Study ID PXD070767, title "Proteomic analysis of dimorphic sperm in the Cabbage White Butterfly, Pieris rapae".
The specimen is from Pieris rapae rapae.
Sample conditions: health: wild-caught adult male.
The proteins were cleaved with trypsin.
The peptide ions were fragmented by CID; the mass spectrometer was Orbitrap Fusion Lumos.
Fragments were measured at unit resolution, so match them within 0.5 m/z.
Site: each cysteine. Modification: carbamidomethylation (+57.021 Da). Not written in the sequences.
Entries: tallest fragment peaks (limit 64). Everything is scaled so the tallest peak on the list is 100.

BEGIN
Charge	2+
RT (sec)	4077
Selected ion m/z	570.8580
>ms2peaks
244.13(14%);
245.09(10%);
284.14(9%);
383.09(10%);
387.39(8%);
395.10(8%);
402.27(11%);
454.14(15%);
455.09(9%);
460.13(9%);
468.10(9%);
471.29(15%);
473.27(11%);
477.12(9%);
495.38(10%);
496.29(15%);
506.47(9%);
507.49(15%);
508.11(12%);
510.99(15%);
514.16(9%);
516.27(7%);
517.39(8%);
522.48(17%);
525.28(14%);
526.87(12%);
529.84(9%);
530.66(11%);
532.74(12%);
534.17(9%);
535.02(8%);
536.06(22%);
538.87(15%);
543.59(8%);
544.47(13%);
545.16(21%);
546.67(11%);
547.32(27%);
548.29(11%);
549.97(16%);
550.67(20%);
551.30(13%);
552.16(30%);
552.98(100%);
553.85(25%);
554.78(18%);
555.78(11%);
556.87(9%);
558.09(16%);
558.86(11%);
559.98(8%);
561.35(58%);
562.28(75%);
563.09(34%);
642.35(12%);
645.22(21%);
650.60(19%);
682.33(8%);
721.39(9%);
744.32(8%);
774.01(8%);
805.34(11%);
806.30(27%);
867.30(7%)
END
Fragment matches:
562.28	prec-H2O(2+)
645.22	y_6
496.29	b_5
544.47	y_5
473.27	y_4
402.27	y_3
721.39	b_8-H2O
284.14	b_3
744.32	y_7
867.30	b_9
Rank 1: LGILVTAAQVR (99%)
Modified residues: none
Chemical formula: C51H93N15O14
Monoisotopic mass: 1139.7026 Da
Bond coverage: 7 of 10
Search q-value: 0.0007
Protein match: EF-hand domain-containing protein (PMACD_LOCUS4461, A0A821Q344)
Precursor neutral mass: 1139.701 Da
Stretches of unproven order: L1-I3, V10-R11